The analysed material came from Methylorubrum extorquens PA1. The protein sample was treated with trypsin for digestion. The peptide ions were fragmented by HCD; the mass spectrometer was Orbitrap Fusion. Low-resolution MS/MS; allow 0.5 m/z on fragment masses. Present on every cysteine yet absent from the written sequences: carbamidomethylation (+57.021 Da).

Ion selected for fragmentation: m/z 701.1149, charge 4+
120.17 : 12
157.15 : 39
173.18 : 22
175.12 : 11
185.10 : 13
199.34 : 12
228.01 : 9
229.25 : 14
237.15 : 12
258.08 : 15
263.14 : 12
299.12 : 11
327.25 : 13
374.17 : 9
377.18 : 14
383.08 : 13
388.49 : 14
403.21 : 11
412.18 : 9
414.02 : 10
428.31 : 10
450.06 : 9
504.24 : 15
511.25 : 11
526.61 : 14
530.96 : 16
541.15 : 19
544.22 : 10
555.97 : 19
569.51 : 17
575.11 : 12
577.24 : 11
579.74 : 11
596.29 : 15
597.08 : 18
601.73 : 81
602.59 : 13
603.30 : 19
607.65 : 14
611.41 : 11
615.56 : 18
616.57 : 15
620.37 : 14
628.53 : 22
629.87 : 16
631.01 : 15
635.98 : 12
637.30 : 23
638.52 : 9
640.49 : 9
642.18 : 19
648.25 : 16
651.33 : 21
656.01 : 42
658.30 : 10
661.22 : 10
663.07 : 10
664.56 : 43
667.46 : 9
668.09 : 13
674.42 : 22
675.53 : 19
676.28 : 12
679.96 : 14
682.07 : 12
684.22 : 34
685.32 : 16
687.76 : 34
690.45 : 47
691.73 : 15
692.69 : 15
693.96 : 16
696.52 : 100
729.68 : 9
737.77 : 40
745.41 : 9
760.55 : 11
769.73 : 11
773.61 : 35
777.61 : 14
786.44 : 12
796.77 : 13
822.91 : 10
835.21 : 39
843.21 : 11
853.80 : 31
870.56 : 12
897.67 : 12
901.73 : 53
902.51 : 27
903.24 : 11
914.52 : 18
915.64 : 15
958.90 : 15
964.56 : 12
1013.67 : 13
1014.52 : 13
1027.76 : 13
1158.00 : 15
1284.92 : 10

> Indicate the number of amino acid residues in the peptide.
26 residues.

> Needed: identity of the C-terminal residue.
The residue is arginine (R).

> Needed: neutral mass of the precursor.
Computed: 2800.430 Da. Method: (m/z − 1.00728) × 4.

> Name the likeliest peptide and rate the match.
AIICESIVNPCATVMDIEGIAAVAKR (0.98)

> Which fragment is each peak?
175.12 is y1, 374.17 is y3, 544.22 is y5, 615.56 is y6, 914.52 is y9, 1027.76 is y10, 737.77 is y14^2+, 901.73 is y17^2+, 601.73 is y17^3+, 185.10 is b2, 674.42 is b6, 157.15 is a2 or y1-H2O, 696.52 is prec-H2O^4+

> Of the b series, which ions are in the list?
b2 and b6.

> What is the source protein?
Aminotransferase class I/II-fold pyridoxal phosphate-dependent enzyme (KEC54_17430, A0AAX3W9V1), residues 153 to 178; the same sequence is also encoded elsewhere (other genes: 2).

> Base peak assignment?
The ion prec-H2O^4+ accounts for m/z 696.52: the whole peptide after loss of water.

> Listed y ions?
y1, y3, y5, y6, y9, y10, y14 and y17.